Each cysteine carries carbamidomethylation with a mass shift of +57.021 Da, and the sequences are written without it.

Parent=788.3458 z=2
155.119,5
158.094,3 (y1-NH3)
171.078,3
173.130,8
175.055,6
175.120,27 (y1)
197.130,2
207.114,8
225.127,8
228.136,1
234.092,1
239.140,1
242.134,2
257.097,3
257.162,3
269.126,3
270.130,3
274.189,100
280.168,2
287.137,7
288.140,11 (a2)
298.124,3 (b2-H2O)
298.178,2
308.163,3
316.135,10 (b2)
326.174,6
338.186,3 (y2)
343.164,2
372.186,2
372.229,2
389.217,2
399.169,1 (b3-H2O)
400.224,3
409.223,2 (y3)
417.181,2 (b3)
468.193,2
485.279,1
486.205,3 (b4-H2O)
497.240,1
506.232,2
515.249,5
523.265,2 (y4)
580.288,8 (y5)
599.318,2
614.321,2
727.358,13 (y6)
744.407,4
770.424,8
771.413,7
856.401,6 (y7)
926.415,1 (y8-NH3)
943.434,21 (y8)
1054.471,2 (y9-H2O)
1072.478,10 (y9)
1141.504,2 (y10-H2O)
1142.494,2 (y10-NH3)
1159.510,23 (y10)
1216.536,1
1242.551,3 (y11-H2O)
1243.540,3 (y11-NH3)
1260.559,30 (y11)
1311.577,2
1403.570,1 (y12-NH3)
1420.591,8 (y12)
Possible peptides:
#1 (+42.01)-ICTSESEFGNAYR: 80%

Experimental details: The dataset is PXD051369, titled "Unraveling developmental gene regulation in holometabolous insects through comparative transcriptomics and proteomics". Sample: Bombyx mori. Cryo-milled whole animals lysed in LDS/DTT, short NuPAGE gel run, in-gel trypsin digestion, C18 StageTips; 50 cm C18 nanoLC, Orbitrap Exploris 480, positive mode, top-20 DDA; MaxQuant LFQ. Sample details: material: whole animal; time: egg, freshly laid (white); stage: egg. For digestion, trypsin was used. Spectra were recorded on Orbitrap Exploris 480 using HCD fragmentation.